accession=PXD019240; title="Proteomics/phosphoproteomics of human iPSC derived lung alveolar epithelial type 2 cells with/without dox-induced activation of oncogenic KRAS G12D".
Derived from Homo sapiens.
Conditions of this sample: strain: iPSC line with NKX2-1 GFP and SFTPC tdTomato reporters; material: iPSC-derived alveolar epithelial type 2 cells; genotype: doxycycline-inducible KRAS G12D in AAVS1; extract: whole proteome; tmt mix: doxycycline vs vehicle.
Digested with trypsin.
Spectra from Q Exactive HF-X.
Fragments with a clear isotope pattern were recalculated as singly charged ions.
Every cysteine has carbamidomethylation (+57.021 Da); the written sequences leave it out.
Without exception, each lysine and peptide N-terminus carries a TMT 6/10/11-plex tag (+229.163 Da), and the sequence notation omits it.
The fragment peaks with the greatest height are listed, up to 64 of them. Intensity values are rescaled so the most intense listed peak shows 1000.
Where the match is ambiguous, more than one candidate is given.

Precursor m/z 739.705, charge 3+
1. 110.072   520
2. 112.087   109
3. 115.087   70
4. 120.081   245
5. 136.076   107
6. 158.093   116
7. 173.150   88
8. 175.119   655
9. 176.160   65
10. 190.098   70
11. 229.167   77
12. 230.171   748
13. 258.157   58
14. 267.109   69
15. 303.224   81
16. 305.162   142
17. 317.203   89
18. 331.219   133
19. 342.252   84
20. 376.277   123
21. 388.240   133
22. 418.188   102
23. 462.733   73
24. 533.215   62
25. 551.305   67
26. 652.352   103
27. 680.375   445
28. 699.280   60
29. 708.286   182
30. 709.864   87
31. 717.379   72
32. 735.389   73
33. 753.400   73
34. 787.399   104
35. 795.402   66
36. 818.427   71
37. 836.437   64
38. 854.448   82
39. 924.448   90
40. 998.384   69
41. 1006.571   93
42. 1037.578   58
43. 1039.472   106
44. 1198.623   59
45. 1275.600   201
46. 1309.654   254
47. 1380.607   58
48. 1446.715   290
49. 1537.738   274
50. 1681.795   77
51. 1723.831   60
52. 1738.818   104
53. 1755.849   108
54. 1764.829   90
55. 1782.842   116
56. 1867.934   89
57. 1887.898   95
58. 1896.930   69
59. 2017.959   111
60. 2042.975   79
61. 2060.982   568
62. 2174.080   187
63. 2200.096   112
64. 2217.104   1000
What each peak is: 175.12 y1 +R, 680.38 y6, 795.40 y7 +D, 924.45 y8 +E, 1039.47 y9 +D, 1723.83 y16, 331.22 b1 +T, 551.31 b3 +YG, 652.35 b4 +T, 753.40 b5 +T, 854.45 b6 +T, 1537.74 b12, 1681.80 b14 +GS, 1782.84 b15 +T, 158.09 y1-NH3, 305.16 y2-NH3, 1275.60 y11-NH3, 735.39 b5-H2O, 836.44 b6-H2O, 1764.83 b15-H2O, 303.22 a1, 2217.10 parent, 112.09 immonium R-NH3, 120.08 immonium F, 136.08 immonium Y, 230.17 intact tag
Potential peptides:
#1 TYGTTTAPRDEDGSTLFR	99%
Modifications: only the fixed ones | Explained intensity: 53% | Backbone bonds with an ion: 13 of 17 | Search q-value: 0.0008 | Protein match: 182 kDa tankyrase-1-binding protein (TNKS1BP1, Q9C0C2) | Position in protein: 201-218 | Taxon: Homo sapiens | Observed mass: 2216.093 Da | Residues the ladder does not order: A7-R9, G13-S14, L16-F17